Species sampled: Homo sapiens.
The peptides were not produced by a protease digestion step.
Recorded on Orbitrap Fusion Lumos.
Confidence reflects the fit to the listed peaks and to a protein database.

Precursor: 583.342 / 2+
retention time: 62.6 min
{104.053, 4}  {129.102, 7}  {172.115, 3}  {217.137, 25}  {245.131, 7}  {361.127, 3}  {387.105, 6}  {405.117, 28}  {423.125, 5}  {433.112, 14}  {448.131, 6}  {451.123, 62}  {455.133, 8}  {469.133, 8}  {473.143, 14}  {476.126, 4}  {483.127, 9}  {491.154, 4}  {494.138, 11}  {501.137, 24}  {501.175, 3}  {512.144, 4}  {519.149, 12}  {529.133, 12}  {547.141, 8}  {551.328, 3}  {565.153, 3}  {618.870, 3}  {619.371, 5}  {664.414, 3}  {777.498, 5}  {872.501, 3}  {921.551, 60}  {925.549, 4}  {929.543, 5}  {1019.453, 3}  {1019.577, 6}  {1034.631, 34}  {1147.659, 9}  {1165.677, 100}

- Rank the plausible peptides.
  1. MLGSLLRTFK: 0.99

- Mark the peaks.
  551.328 (y4) | 664.414 (y5 +L) | 777.498 (y6 +L) | 921.551 (y8 +GS) | 1034.631 (y9 +L) | 245.131 (b2 +ML) | 872.501 (b8) | 1019.577 (b9 +F) | 129.102 (y1-H2O) | 217.137 (a2) | 1165.677 (parent) | 104.053 (Imm-M)

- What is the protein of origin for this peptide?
  Small ribosomal subunit protein uS14m (MRPS14, O60783), residues 5 to 14.

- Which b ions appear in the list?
  b2, b8 and b9.

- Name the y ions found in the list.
  y4, y5, y6, y8 and y9.

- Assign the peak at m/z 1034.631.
  That's y9 at m/z 1034.631, in other words the last 9 residues (LGSLLRTFK), charge 1+.